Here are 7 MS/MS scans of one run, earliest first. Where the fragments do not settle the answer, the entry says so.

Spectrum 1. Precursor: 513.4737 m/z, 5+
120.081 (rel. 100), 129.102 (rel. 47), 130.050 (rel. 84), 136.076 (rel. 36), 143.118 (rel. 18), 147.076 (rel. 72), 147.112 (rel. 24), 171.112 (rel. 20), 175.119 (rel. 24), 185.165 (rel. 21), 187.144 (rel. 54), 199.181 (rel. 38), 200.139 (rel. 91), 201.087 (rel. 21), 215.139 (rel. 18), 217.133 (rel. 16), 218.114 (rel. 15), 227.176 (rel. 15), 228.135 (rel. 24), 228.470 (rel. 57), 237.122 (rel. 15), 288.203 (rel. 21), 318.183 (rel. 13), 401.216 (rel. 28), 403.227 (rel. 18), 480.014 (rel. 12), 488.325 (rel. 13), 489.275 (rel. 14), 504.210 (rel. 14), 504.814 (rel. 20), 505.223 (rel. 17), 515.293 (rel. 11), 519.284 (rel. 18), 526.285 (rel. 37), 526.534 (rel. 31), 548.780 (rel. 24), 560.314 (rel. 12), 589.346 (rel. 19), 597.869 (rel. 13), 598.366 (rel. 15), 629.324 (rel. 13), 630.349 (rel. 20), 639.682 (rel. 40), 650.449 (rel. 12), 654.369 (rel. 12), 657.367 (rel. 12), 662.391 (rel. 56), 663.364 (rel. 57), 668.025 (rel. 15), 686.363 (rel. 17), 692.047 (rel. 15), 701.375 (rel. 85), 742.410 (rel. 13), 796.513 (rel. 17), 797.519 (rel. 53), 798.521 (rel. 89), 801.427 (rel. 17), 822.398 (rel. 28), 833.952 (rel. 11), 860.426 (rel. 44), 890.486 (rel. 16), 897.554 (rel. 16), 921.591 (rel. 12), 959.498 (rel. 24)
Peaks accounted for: 147.08 (y(1)), 218.11 (y(2)), 860.43 (b(7)), 959.50 (b(8)), 548.78 (b(9)(2+)), 833.95 (b(14)(2+)), 890.49 (b(15)(2+)), 639.68 (b(16)(3+)), 663.36 (b(17)(3+)), 701.38 (b(18)(3+)), 130.05 (y(1)-17), 201.09 (y(2)-17), 237.12 (a(2)), 120.08 (Imm-F), 136.08 (Imm-Y)
Shortlist:
1. TYRPLNDVHIKDITIHANPFAQ	0.90
Modifications: none | Elemental formula: C116H179N33O33

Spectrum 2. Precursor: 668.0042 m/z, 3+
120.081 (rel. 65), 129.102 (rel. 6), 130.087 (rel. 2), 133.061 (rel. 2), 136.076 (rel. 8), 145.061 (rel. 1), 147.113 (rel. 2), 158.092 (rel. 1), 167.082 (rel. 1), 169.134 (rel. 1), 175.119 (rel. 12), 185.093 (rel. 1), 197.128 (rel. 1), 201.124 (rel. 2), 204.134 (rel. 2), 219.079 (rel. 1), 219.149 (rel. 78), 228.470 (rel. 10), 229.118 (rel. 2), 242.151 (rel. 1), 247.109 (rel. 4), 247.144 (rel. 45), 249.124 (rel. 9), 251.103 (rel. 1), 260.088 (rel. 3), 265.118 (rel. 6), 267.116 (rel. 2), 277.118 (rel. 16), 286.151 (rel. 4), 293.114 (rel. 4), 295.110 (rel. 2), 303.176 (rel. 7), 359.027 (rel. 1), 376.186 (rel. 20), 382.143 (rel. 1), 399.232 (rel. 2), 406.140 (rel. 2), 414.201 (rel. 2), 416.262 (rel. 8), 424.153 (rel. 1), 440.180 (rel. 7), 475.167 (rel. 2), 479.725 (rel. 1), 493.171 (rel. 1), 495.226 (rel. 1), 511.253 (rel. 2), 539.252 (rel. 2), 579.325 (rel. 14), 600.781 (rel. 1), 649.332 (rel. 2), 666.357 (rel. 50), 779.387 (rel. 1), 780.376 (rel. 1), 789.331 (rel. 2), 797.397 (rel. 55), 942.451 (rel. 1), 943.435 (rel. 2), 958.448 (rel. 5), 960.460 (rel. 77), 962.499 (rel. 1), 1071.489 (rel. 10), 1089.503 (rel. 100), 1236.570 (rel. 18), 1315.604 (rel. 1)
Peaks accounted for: 133.06 (y(1)), 399.23 (b(3)), 958.45 (b(8)), 479.73 (b(8)(2+)), 1315.60 (b(11))
Shortlist:
1. IERLDTDDLDEIEKIAN	0.90
Modifications: none | Elemental formula: C84H140N22O34
Probably co-isolated: VFEYMSYLQR, 2+, precursor 668.32. Ions: 175.12 (y(1)), 247.14 (b(2)), 303.18 (y(2)), 376.19 (b(3)), 416.26 (y(3)), 539.25 (b(4)), 579.33 (y(4)), 666.36 (y(5)), 797.40 (y(6)), 960.46 (y(7)), 1089.50 (y(8)), 1236.57 (y(9))

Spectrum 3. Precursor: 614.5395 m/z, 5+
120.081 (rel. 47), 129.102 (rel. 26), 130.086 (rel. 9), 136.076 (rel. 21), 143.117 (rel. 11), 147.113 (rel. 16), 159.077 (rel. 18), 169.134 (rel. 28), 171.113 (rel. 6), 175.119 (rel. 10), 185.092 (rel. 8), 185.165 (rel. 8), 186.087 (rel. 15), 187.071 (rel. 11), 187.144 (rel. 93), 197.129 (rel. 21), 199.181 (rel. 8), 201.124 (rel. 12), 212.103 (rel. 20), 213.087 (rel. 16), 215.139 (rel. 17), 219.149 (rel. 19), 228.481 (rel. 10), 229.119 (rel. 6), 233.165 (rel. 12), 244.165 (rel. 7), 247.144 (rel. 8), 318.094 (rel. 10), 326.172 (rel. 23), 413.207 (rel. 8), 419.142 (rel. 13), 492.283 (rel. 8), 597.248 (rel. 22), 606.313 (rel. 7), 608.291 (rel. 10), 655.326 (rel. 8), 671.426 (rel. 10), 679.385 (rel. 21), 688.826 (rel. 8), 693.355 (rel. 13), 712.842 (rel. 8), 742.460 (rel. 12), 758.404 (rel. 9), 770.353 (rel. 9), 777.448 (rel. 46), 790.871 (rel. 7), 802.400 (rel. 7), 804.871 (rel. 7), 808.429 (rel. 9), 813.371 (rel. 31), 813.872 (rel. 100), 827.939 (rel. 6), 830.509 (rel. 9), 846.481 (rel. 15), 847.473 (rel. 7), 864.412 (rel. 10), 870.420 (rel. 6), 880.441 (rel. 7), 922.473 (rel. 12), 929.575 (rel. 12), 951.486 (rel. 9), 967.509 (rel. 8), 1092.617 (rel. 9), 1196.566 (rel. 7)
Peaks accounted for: 147.11 (y(1)), 244.17 (y(2)), 679.39 (y(11)(2+)), 777.45 (y(13)(2+)), 247.14 (b(2)), 1092.62 (b(11)), 758.40 (b(15)(2+)), 129.10 (y(1)-18), 130.09 (y(1)-17), 847.47 (b(17)-18(2+)), 219.15 (a(2)), 120.08 (Imm-F)
Shortlist:
1. VFGPTIVAHAVPNPDPVTMLQDIKRQPK	0.60
2. another sequence or form	0.40

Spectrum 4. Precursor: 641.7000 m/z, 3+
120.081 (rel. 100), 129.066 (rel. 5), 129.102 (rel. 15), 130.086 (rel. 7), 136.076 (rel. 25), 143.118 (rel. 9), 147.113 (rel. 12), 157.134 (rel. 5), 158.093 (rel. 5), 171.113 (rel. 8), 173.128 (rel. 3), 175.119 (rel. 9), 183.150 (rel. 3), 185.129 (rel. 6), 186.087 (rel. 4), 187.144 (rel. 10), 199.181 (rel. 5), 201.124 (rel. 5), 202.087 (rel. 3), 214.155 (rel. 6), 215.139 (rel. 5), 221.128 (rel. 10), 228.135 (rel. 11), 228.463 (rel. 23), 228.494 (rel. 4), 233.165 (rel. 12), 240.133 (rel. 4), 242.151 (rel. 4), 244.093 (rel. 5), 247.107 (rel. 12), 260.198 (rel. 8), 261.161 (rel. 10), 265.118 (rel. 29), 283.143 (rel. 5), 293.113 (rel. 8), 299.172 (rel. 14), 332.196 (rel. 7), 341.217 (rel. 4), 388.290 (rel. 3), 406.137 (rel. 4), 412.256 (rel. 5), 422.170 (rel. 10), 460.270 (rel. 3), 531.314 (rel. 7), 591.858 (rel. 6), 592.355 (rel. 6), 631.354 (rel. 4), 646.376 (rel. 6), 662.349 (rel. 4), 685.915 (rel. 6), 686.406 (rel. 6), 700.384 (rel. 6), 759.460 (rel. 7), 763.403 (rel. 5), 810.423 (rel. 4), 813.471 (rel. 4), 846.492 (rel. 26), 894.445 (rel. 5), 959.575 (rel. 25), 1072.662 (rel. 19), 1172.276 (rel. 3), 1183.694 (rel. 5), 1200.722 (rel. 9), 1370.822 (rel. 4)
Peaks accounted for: 147.11 (y(1)), 260.20 (y(2)), 388.29 (y(3)), 646.38 (y(5)), 759.46 (y(6)), 846.49 (y(7)), 959.58 (y(8)), 1072.66 (y(9)), 1200.72 (y(10)), 1370.82 (y(12)), 685.92 (y(12)(2+)), 293.11 (b(2)), 129.10 (y(1)-18), 130.09 (y(1)-17), 1183.69 (y(10)-17), 591.86 (y(10)-18(2+)), 592.36 (y(10)-17(2+)), 422.17 (b(3)-18), 265.12 (a(2)), 143.12 (AV-28 internal), 157.13 (LA-28 internal), 171.11 (AV internal), 173.13 (LS-28 internal), 185.13 (LA internal), 201.12 (LS internal), 214.16 (QI-28 internal), 228.14 (VQ internal), 233.17 (FL-28 internal), 242.15 (QI internal), 261.16 (FL internal), 299.17 (AVQ internal), 332.20 (FLA internal), 341.22 (VQI internal), 412.26 (LAVQ internal), 120.08 (Imm-F), 136.08 (Imm-Y)
Shortlist:
1. EYFLAVQILSLEEKIK	0.99
Modifications: none | Elemental formula: C91H147N19O26

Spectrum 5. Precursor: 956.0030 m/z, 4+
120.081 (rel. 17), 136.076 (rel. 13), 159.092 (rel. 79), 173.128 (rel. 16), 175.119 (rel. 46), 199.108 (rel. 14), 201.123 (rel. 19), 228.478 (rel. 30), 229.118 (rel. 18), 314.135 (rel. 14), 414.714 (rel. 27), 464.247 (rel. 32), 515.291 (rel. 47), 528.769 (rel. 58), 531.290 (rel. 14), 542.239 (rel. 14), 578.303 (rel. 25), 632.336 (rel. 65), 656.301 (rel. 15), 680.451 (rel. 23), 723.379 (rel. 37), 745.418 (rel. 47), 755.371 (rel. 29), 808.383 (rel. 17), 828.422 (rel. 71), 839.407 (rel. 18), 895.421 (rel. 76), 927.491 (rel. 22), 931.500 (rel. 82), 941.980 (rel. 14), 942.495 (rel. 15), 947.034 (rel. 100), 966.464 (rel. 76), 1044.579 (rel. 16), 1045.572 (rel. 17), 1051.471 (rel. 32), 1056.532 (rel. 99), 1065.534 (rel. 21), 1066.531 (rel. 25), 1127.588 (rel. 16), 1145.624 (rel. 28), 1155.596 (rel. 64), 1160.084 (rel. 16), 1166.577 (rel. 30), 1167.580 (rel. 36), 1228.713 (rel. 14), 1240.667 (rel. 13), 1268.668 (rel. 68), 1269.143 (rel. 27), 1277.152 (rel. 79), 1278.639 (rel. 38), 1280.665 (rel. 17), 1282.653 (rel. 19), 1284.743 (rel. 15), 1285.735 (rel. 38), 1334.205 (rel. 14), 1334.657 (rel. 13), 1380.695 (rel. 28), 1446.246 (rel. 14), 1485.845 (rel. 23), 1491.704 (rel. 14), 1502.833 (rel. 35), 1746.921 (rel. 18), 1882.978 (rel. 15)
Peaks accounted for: 175.12 (y(1)), 531.29 (y(4)), 632.34 (y(5)), 745.42 (y(6)), 931.50 (y(7)), 1044.58 (y(8)), 1145.62 (y(9)), 1502.83 (y(12)), 1882.98 (y(15)), 1277.15 (y(21)(2+)), 515.29 (b(5)), 828.42 (b(8)), 414.71 (b(8)(2+)), 927.49 (b(9)), 464.25 (b(9)(2+)), 1056.53 (b(10)), 528.77 (b(10)(2+)), 1155.60 (b(11)), 578.30 (b(11)(2+)), 1268.67 (b(12)), 1160.08 (b(21)(2+)), 1380.70 (b(25)-17(2+)), 173.13 (SI-28 internal), 199.11 (PT internal), 201.12 (SI internal), 229.12 (VE internal), 314.14 (PTD internal), 120.08 (Imm-F), 159.09 (Imm-W)
Shortlist:
1. TRGSIPTDVEVLPTETEIHNEPFLTLWLTQVER	0.99
Modifications: none | Elemental formula: C171H270N44O55

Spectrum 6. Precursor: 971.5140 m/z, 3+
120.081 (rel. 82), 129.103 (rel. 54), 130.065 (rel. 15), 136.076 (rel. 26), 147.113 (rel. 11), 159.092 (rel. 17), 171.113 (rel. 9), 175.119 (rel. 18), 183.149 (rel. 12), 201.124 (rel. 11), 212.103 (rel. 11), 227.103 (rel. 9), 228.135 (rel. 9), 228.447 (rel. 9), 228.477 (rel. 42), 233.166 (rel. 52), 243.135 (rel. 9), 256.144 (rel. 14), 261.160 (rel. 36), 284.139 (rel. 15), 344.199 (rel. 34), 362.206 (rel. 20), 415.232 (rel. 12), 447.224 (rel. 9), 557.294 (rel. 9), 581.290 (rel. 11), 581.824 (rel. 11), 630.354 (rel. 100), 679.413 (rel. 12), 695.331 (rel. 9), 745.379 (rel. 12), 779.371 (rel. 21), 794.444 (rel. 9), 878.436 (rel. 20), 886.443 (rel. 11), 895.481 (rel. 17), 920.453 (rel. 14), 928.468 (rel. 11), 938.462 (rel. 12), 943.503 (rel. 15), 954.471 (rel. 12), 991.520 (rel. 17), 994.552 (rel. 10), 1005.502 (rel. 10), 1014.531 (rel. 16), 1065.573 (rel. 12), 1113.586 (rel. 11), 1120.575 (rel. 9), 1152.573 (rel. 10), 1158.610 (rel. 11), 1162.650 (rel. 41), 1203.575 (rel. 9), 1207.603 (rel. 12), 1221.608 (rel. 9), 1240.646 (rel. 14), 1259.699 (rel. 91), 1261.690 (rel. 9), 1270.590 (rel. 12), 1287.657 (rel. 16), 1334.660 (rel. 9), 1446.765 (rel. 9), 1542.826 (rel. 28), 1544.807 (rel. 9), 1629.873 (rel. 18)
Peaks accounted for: 147.11 (y(1)), 679.41 (y(6)), 794.44 (y(7)), 895.48 (y(8)), 994.55 (y(9)), 1065.57 (y(10)), 1162.65 (y(11)), 581.82 (y(11)(2+)), 1259.70 (y(12)), 630.35 (y(12)(2+)), 1542.83 (y(14)), 1629.87 (y(15)), 1240.65 (y(23)(2+)), 261.16 (b(2)), 362.21 (b(3)), 129.10 (y(1)-18), 344.20 (b(3)-18), 415.23 (b(4)-18), 1005.50 (b(10)-18), 1152.57 (b(11)-18), 233.17 (a(2)), 171.11 (AV internal), 201.12 (LS internal), 256.14 (PW-28 internal), 284.14 (PW internal), 447.22 (PTFT internal), 581.29 (PPAVTD internal), 120.08 (Imm-F), 159.09 (Imm-W)
Shortlist:
1. LFTAPTFTGSFLSPWPPAVTDASFKVK	0.99
Modifications: none | Elemental formula: C141H206N30O37

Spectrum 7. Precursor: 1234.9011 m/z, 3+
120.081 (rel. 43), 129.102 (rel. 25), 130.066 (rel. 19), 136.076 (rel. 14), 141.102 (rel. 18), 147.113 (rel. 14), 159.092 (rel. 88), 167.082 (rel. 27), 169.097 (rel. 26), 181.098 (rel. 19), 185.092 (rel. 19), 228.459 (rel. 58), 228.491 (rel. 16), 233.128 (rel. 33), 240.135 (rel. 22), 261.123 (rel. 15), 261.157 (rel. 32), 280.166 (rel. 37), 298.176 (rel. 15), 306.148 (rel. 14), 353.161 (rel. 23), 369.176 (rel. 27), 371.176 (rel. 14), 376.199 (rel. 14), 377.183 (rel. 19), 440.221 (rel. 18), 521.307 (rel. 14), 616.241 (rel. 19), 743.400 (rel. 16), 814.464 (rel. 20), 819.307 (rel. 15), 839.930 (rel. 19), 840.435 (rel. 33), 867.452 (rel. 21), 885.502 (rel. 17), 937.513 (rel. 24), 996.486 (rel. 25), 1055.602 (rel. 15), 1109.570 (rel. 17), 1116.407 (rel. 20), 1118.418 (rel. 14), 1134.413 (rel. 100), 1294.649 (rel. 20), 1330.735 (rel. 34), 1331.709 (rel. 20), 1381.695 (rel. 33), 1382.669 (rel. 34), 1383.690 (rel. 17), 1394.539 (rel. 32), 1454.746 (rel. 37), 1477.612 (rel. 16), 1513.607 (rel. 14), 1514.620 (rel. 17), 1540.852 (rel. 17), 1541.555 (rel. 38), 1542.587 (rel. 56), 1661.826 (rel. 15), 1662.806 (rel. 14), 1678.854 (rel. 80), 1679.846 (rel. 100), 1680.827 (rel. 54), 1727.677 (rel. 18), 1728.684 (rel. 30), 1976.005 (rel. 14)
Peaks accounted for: 147.11 (y(1)), 261.16 (y(2)), 521.31 (y(4)), 996.49 (y(8)), 1109.57 (y(9)), 1294.65 (y(11)), 1381.70 (y(12)), 1678.85 (y(15)), 839.93 (y(15)(2+)), 819.31 (b(6)), 1134.41 (b(9)), 616.24 (b(10)(2+)), 1394.54 (b(11)), 1727.68 (b(13)), 129.10 (y(1)-18), 1661.83 (y(15)-17), 1116.41 (b(9)-18), 1477.61 (b(12)-64), 280.17 (PSI-18 internal), 298.18 (PSI internal), 353.16 (WPS-18 internal), 371.18 (WPS internal), 120.08 (Imm-F), 136.08 (Imm-Y), 159.09 (Imm-W), 840.44 (y(15)(2+) 13C), 1679.85 (y(15) 13C), 1728.68 (b(13) 13C)
Shortlist:
1. [Acetyl]-M[Oxidation]EESHFNSNPYFWPSIPTVSGQIENTMFINK	0.90
Modifications: acetylation on the N-terminus and oxidation on M1 | Elemental formula: C167H240N40O52S2

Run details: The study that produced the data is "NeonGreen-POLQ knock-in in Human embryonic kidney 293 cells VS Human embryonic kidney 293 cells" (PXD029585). The sample was taken from Homo sapiens. Conditions of this sample: strain: HEK-293T; material: nuclear extract; extract: mNeonGreen-Trap immunoprecipitation. Enzyme used for proteolysis: trypsin. The instrument in this experiment was Orbitrap Exploris 480; ions were fragmented by HCD.